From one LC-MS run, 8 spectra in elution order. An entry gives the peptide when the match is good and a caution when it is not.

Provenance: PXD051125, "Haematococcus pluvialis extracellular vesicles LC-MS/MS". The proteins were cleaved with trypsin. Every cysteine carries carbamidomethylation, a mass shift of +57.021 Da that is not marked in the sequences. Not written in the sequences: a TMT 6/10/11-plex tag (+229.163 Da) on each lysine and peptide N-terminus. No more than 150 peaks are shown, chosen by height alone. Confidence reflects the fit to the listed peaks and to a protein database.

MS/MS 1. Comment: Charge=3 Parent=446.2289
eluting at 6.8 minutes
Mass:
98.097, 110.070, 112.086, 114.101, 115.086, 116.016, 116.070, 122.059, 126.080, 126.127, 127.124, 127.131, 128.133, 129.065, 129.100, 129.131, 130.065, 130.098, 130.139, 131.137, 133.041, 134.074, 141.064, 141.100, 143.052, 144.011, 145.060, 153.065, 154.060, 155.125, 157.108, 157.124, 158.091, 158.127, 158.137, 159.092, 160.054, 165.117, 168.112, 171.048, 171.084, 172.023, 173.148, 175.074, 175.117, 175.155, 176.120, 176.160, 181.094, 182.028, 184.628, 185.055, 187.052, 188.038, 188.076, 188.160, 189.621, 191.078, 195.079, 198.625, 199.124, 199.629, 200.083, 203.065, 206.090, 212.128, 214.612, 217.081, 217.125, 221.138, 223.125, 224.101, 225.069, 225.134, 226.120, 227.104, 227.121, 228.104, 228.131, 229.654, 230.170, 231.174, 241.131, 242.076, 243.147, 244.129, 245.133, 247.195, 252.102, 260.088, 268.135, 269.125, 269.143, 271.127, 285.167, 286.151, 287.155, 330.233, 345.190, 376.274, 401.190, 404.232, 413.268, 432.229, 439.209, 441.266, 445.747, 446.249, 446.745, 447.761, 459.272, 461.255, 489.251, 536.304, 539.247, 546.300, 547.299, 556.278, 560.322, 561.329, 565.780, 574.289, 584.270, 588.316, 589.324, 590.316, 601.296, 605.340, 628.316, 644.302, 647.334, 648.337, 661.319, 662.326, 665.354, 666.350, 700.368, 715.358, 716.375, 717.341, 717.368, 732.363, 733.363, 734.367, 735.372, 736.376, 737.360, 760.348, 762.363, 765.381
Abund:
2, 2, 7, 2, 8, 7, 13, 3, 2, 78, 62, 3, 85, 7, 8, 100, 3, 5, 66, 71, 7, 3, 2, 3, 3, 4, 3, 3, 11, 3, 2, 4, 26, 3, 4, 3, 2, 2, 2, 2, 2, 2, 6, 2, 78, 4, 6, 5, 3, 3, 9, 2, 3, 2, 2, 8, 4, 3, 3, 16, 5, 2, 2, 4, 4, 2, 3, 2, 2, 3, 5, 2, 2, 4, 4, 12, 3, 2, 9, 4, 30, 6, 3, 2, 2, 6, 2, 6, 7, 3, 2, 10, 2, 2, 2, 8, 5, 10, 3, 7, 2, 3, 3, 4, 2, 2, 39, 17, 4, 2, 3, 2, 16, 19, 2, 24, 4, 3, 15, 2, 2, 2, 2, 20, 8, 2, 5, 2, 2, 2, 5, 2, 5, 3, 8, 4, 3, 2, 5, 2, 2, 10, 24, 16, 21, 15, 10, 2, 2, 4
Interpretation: no reliable match

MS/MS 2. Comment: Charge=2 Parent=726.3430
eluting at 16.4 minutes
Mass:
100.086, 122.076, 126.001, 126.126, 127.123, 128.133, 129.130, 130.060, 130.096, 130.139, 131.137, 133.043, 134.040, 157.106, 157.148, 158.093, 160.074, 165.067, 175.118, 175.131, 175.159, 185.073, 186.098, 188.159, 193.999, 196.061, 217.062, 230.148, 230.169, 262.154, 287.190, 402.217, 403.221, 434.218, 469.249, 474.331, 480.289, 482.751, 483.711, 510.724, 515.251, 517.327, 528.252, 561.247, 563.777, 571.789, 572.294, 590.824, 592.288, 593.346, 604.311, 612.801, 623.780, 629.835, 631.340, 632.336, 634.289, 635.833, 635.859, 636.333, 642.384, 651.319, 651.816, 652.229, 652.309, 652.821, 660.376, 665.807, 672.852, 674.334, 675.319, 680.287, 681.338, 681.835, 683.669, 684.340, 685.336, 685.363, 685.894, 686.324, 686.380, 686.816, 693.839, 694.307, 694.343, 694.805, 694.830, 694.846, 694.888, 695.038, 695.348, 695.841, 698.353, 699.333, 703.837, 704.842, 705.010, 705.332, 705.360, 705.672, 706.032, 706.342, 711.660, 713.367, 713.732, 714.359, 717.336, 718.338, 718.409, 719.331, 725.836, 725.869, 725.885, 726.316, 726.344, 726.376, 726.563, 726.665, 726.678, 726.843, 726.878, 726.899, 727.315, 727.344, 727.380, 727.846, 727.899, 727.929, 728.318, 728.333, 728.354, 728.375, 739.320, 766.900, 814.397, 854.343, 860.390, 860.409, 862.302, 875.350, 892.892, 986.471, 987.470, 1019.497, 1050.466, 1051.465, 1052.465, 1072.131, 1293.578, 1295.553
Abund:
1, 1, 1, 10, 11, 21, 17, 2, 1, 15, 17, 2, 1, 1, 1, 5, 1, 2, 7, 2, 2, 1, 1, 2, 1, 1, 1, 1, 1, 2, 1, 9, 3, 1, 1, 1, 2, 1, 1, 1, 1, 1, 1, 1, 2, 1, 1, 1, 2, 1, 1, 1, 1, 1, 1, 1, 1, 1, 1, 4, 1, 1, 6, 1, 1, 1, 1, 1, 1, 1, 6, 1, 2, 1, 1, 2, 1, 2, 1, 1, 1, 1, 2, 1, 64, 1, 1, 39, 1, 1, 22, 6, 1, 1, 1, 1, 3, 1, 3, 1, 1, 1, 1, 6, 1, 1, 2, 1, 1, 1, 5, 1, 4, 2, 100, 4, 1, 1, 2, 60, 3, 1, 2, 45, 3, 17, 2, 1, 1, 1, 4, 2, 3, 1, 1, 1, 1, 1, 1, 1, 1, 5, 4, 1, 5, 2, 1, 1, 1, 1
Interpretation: GDPVDM(+15.99)CVASR - 0.85
Fragment assignments: tag reporter 126.126, tag reporter 127.123, tag reporter 128.133, tag reporter 129.130, tag reporter 130.139, tag reporter 131.137, C(cam) immonium 133.043, y1-H2O 157.106, y1-NH3 158.093, y1 175.118, whole tag 230.169, y2 262.154, b1 287.190, b2 402.217, b2 isotope 403.221, y5 592.288, y6-CH4SO 675.319, precursor-CH4SO++ 694.343, precursor-CH4SO++ isotope 694.846, precursor-CH4SO++ 2nd isotope 695.348, b5 713.367, precursor-H2O++ 717.336, precursor++ 726.344, y6 739.320, y7 854.343, b6 860.409, y9-CH4SO 986.471, y9-CH4SO isotope 987.470, y9 1050.466, y9 isotope 1051.465, y9 2nd isotope 1052.465

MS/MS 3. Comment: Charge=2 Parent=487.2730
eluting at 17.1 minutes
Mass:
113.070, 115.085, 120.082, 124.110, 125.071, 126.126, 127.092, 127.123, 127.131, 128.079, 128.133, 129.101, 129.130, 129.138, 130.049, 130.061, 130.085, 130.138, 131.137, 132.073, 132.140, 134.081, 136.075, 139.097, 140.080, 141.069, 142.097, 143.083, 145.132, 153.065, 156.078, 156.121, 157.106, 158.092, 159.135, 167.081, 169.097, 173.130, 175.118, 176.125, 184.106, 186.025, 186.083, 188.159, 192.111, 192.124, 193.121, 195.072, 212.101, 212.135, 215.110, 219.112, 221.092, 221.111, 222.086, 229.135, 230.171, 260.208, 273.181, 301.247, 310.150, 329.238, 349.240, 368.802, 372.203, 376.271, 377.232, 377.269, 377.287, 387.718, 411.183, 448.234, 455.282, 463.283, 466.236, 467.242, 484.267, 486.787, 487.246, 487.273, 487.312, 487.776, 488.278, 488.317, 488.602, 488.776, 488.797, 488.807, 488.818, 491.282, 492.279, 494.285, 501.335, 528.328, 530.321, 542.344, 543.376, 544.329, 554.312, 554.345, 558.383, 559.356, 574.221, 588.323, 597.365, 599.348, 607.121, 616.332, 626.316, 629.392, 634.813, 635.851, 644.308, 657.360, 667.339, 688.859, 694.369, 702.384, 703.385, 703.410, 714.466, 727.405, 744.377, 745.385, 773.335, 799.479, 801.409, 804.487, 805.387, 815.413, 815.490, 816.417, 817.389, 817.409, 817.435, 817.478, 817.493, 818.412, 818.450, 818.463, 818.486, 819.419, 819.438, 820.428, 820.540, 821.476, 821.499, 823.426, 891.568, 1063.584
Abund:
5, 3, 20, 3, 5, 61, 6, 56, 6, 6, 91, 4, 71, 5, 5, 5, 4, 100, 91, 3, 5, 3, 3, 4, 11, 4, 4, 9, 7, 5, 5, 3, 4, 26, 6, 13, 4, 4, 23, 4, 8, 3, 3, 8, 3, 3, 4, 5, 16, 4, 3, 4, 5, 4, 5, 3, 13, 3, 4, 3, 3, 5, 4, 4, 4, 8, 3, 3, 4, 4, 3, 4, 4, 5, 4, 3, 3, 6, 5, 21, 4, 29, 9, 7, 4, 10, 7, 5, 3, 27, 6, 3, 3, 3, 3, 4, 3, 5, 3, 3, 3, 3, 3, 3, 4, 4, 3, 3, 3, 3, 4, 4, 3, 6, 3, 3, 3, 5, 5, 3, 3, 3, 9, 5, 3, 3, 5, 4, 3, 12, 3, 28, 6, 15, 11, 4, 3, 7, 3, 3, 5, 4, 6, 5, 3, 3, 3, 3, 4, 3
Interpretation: no confident match

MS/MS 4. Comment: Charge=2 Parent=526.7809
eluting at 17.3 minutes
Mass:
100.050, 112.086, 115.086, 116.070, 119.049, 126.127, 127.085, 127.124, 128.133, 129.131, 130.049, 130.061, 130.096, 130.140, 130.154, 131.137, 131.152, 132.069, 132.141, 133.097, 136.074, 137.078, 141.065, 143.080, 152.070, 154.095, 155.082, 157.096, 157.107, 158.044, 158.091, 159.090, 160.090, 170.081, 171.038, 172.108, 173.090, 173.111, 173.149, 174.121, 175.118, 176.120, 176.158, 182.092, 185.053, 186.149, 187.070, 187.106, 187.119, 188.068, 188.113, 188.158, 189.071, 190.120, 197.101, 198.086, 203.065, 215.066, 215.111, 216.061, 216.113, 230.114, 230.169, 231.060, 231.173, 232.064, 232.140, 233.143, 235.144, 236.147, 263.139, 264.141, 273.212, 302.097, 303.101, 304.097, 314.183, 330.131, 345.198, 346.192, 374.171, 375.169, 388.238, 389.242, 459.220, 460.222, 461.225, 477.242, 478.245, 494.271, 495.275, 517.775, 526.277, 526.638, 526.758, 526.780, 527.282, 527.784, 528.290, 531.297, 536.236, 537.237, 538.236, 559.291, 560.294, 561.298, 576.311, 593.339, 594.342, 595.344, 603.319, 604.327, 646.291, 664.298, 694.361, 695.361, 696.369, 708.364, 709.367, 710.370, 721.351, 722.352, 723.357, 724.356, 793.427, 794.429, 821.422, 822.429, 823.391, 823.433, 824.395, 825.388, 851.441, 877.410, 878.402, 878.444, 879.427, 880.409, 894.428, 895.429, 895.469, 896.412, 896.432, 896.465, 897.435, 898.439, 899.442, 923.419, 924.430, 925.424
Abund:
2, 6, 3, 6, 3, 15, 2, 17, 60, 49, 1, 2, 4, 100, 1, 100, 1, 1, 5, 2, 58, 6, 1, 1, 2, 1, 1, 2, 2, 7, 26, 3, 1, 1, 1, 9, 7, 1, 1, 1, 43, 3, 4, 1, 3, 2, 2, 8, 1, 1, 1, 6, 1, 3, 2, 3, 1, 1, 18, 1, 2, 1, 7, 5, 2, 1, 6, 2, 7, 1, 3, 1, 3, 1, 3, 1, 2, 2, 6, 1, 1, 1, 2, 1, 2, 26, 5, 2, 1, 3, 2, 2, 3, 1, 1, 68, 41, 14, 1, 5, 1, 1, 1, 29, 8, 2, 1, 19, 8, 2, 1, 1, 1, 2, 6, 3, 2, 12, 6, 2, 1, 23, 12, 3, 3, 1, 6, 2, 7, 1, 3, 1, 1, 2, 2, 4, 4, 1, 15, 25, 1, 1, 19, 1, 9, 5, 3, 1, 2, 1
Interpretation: DDVYVGR - 0.80
Fragment assignments: R-NH3 immonium 112.086, tag reporter 126.127, tag reporter 127.124, tag reporter 128.133, tag reporter 129.131, tag reporter 130.140, tag reporter 131.137, tag reporter 131.152, tag reporter isotope 132.141, Y immonium 136.074, Y immonium isotope 137.078, int(VG) 157.096, y1-H2O 157.107, y1-NH3 158.091, y1 175.118, y1 isotope 176.120, y2-NH3 215.111, y2-NH3 isotope 216.113, whole tag 230.169, whole tag isotope 231.173, y2 232.140, int(VY-CO) 235.144, int(VY-CO) isotope 236.147, int(VY) 263.139, y3-NH3 314.183, b1 345.198, b2 460.222, b2 isotope 461.225, y4-NH3 477.242, y4 494.271, y4 isotope 495.275, precursor-H2O++ 517.775, precursor++ 526.780, precursor++ isotope 527.282, precursor++ 2nd isotope 527.784, precursor++ 3rd isotope 528.290, a3 531.297, b3 559.291, b3 isotope 560.294, b3 2nd isotope 561.298, y5-NH3 576.311, y5 593.339, y5 isotope 594.342, y5 2nd isotope 595.344, a4 694.361, a4 isotope 695.361, a4 2nd isotope 696.369, y6 708.364, y6 isotope 709.367, y6 2nd isotope 710.370, b4 722.352, b4 isotope 723.357, b4 2nd isotope 724.356, a5 793.427, a5 isotope 794.429, b5 821.422, b5 isotope 822.429, b5 2nd isotope 823.433, b6 878.444

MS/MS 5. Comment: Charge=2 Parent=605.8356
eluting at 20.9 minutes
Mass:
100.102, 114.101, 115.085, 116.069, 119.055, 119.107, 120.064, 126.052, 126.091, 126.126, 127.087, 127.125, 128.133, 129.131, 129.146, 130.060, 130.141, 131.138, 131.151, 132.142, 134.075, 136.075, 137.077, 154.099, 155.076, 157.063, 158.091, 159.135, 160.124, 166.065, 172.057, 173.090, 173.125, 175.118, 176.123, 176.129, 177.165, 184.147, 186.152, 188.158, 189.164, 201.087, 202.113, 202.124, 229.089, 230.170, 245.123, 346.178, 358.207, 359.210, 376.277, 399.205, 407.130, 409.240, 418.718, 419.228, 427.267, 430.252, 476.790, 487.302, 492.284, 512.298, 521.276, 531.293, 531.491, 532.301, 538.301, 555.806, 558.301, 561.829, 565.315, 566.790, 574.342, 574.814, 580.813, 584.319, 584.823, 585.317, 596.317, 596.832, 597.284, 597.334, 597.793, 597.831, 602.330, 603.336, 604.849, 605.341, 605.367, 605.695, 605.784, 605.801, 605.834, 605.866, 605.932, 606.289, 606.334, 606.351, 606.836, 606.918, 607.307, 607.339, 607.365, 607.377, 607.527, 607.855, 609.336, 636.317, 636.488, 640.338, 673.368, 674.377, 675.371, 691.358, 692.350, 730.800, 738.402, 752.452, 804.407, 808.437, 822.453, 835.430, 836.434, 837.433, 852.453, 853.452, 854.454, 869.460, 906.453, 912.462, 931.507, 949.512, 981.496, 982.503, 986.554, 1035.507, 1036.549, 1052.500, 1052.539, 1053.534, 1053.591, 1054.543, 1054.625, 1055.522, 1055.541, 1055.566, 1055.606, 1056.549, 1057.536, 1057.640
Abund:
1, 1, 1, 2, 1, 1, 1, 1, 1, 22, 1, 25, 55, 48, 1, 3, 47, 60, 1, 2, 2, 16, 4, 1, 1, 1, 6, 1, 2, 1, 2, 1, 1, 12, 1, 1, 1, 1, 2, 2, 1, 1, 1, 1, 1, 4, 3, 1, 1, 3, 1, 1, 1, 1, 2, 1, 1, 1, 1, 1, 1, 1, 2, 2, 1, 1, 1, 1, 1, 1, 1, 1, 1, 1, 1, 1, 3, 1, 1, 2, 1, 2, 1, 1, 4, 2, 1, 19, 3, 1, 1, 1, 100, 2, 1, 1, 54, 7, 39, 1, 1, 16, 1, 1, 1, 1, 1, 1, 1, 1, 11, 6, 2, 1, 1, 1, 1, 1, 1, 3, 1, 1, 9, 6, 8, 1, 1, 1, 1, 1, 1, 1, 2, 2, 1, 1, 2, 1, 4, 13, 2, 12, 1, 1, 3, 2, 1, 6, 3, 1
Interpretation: EATAAYLSR - 0.95
Fragment assignments: tag reporter 126.126, tag reporter 127.125, tag reporter 128.133, tag reporter 129.131, tag reporter 129.146, tag reporter 130.141, tag reporter 131.138, tag reporter 131.151, tag reporter isotope 132.142, Y immonium 136.075, Y immonium isotope 137.077, y1-NH3 158.091, int(AT) 173.090, y1 175.118, y1 isotope 176.123, whole tag 230.170, y2-NH3 245.123, y3-NH3 358.207, b1 359.210, int(AAYL) 419.228, b2 430.252, y4-NH3 521.276, b3 531.293, y4 538.301, b4-H2O 584.319, b4-H2O isotope 585.317, precursor-H2O++ 596.832, precursor-H2O++ isotope 597.334, precursor-H2O++ 2nd isotope 597.831, b4 602.330, b4 isotope 603.336, precursor++ 605.834, y5 609.336, b5 673.368, b5 isotope 674.377, a6 808.437, y8-NH3 835.430, b6 836.434, b6 isotope 837.433, y8 852.453, y8 isotope 853.452, y8 2nd isotope 854.454, b7-H2O 931.507, b7 949.512, b8 1036.549

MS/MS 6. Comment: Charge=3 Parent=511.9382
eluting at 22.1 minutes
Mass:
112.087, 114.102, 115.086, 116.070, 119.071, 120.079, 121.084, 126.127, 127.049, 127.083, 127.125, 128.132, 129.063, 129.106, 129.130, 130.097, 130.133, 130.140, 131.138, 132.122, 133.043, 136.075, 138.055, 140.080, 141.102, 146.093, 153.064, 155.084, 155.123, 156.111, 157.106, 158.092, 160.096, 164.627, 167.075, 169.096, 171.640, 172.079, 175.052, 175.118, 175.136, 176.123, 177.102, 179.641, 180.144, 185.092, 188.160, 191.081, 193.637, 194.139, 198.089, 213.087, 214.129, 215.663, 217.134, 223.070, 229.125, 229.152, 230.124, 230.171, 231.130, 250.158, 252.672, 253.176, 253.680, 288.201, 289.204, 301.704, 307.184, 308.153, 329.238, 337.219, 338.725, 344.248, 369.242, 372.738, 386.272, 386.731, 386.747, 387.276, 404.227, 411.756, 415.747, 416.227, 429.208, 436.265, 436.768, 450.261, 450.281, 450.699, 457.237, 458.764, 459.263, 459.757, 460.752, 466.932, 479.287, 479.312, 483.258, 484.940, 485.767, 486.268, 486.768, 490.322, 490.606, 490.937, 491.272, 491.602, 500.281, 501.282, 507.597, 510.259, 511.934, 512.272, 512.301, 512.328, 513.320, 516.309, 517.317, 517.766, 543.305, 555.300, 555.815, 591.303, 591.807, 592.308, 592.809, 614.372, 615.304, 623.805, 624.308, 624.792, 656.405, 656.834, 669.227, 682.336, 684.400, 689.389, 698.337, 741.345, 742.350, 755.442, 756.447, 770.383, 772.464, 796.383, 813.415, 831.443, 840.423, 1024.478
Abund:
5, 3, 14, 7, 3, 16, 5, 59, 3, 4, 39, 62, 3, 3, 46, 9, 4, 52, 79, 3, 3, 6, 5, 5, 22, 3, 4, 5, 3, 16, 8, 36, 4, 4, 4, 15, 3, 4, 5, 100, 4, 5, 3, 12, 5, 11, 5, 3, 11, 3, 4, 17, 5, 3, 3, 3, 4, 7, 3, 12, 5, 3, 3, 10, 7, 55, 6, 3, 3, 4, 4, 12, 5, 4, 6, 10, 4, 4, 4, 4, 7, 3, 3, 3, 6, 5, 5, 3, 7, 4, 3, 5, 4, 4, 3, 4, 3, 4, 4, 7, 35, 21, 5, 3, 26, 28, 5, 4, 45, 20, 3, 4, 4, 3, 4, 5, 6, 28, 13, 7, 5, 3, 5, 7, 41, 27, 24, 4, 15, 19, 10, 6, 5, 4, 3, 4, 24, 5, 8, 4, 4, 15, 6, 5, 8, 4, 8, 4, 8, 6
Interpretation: RFPAAM(+15.99)DPDLR - 0.45
Fragment assignments: R-NH3 immonium 112.087, F immonium 120.079, tag reporter 126.127, tag reporter 127.125, tag reporter 128.132, tag reporter 129.130, tag reporter 130.133, tag reporter 130.140, tag reporter 131.138, y1-H2O 157.106, y1-NH3 158.092, y1 175.118, y1 isotope 176.123, b1++ 193.637, b1++ isotope 194.139, whole tag 230.171, y2 288.201, y2 isotope 289.204, b3-NH3++ 307.184, y5++ 308.153, b1 386.272, b5++ 386.731, y4-NH3 483.258, precursor-CH4SO+++ 490.606, precursor-CH4SO+++ isotope 490.937, precursor-CH4SO+++ 2nd isotope 491.272, precursor-CH4SO+++ 3rd isotope 491.602, y4 500.281, y4 isotope 501.282, precursor+++ 511.934, precursor+++ isotope 512.272, b2-NH3 516.309, b2-NH3 isotope 517.317, b7++ 517.766, y5 615.304, b9++ 623.805, b9++ isotope 624.308, b4-NH3 684.400, b5-NH3 755.442, b5-NH3 isotope 756.447, b5 772.464

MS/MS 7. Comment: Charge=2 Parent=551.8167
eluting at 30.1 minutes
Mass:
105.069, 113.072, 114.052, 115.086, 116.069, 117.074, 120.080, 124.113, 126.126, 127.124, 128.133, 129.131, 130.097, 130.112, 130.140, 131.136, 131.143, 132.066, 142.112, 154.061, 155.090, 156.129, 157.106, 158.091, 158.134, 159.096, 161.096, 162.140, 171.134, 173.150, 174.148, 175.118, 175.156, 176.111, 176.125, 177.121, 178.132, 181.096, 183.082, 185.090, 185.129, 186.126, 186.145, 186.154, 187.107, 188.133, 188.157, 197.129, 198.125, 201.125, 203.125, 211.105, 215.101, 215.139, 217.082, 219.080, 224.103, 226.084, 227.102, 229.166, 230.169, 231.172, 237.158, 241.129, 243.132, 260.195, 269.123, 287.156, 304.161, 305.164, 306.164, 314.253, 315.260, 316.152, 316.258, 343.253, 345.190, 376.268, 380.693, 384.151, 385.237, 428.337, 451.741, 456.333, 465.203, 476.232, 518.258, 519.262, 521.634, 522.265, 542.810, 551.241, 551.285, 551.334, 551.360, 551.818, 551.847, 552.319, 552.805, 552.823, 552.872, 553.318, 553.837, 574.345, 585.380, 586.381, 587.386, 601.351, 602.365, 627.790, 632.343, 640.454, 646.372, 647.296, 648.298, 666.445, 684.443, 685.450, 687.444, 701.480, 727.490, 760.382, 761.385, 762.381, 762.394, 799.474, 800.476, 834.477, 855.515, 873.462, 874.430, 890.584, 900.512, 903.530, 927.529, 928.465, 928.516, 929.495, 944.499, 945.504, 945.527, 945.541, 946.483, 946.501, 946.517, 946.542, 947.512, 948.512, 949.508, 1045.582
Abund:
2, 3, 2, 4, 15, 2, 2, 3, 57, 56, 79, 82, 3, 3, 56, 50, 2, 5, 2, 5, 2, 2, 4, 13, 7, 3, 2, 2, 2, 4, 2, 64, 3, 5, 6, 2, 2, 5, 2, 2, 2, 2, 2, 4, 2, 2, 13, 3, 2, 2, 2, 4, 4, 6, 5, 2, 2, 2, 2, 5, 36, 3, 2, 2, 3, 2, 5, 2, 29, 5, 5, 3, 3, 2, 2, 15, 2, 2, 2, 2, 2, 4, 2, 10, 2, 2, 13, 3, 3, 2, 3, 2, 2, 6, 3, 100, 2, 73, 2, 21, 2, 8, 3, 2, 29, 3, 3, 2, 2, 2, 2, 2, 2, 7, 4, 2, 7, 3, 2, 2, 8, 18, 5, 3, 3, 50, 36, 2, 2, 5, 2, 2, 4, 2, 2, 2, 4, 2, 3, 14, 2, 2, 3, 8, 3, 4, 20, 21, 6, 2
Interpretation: ILEVDER - 0.75
Fragment assignments: tag reporter 126.126, tag reporter 127.124, tag reporter 128.133, tag reporter 129.131, tag reporter 130.140, tag reporter 131.136, tag reporter 131.143, y1-H2O 157.106, y1-NH3 158.091, y1-NH3 isotope 159.096, y1 175.118, int(VD-CO) 187.107, int(VD) 215.101, int(LE-CO) 215.139, whole tag 230.169, whole tag isotope 231.172, int(LE) 243.132, y2 304.161, y2 isotope 305.164, a1 315.260, b1 343.253, y6++ 380.693, b2 456.333, y4 518.258, y4 isotope 519.262, precursor-H2O++ 542.810, precursor++ 551.818, precursor++ isotope 552.319, precursor++ 2nd isotope 552.823, b3 585.380, b3 isotope 586.381, y5 647.296, y5 isotope 648.298, b4 684.443, b4 isotope 685.450, y6 760.382, y6 isotope 761.385, y6 2nd isotope 762.394, b5 799.474, b5 isotope 800.476, b6 928.516

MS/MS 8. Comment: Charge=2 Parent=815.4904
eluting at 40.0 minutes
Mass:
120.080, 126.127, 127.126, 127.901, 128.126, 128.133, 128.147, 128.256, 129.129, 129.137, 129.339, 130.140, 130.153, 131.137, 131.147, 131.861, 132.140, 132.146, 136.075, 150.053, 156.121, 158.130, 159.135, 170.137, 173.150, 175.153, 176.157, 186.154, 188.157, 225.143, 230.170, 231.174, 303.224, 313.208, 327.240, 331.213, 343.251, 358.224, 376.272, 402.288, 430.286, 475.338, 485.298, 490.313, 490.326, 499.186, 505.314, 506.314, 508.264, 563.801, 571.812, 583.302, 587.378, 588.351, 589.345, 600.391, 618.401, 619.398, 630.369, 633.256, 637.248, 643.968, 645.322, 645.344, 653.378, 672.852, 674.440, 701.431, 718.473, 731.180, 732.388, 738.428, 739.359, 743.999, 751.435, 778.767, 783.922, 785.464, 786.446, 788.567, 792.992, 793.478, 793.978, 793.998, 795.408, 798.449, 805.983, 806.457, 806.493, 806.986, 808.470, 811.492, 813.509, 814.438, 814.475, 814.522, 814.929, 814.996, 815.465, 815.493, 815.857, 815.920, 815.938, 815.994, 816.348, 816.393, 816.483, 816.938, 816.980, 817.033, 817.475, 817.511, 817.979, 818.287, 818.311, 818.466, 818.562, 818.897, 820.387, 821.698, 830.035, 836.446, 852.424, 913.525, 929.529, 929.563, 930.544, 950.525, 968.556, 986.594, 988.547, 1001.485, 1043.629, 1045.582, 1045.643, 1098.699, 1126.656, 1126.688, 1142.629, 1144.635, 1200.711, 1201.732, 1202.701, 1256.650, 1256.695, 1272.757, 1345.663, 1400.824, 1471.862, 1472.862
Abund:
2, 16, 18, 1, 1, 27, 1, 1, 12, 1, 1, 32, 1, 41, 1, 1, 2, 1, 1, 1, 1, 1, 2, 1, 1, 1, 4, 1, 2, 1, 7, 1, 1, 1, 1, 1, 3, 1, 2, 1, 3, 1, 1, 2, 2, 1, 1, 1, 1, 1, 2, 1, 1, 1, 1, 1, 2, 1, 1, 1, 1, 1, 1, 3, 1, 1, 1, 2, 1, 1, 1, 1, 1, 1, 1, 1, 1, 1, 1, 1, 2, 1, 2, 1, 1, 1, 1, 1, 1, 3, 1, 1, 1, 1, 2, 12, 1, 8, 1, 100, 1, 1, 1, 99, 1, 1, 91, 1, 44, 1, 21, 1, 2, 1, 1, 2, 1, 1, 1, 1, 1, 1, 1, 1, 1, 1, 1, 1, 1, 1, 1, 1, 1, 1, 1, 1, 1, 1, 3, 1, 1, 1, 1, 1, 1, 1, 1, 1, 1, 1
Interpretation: TVGTLDPVLEK - 0.80
Fragment assignments: tag reporter 126.127, tag reporter 127.126, tag reporter 128.126, tag reporter 128.133, tag reporter 129.129, tag reporter 129.137, tag reporter 130.140, tag reporter 131.137, tag reporter 131.147, tag reporter isotope 132.140, whole tag 230.170, whole tag isotope 231.174, a1 303.224, b1 331.213, y1 376.272, a2 402.288, b2 430.286, y2 505.314, b4 588.351, y3-H2O 600.391, y3 618.401, b5 701.431, b6-H2O 798.449, precursor-NH3++ 806.986, precursor++ 815.493, b7 913.525, y6 929.563, y8-NH3 1126.656, y9 1200.711